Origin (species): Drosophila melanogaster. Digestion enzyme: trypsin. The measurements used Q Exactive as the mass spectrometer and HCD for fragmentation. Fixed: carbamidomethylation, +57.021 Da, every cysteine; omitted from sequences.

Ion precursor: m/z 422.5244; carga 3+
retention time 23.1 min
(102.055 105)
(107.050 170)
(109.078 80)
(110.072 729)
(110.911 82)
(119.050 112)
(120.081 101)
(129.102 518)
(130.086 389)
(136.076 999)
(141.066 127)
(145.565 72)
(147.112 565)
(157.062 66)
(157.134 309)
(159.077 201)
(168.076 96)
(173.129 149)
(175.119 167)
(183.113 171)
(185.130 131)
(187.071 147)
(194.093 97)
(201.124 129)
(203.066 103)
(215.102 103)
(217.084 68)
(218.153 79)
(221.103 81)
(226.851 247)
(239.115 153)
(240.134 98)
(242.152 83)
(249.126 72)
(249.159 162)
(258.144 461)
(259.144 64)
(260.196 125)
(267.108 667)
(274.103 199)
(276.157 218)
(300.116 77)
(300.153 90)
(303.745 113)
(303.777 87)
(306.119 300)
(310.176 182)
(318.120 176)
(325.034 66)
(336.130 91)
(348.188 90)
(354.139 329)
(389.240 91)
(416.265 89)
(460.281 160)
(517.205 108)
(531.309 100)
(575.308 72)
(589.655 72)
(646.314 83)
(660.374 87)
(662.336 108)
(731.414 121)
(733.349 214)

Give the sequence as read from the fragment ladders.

The uncharged mass of the precursor at m/z 422.5244 (3+) is 1264.551 Da.

y series (read from the C-terminus; start 19.018, water plus a proton):
y1 147.112: +128.094 = K
y2 276.157: +129.045 = E
y3 389.240: +113.083 = L/I
y4 460.281: +71.041 = A
y5 575.308: +115.027 = D
y6 662.336: +87.028 = S
Step from the last y ion to MH+: 603.22 = an open gap

The b series goes from the N-terminus, and its starting value is a proton (1.007):
b2 267.108: +266.101 = a gap consistent with E + H
b3 354.139: +87.031 = S
b4 517.205: +163.066 = Y

From b 517.205, y 662.336 and the neutral mass: 87.02 = S

The steps fix <266.101>SYSSDALEK, where a mass stands for residues that they leave open. Read L as L or I.

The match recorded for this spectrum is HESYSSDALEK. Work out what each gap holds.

266.101 = HE (calculated 266.102)
The peptide's calculated mass is 1264.557 Da.

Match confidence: 0.99
Fragment assignments: immonium E 102.055 | immonium H 110.072 | y1-H2O 129.102 | y1-NH3 130.086 | immonium Y 136.076 | y1 147.112 | internal AL-CO 157.134 | internal DA-CO 159.077 | internal AL 185.130 | internal DA 187.071 | internal SD 203.066 | internal ES 217.084 | a2 239.115 | y2-H2O 258.144 | b2 267.108 | internal SDA 274.103 | y2 276.157 | internal DAL 300.153 | b3-H2O 336.130 | b3 354.139 | y3 389.240 | y4 460.281 | b4 517.205 | y5 575.308 | y6 662.336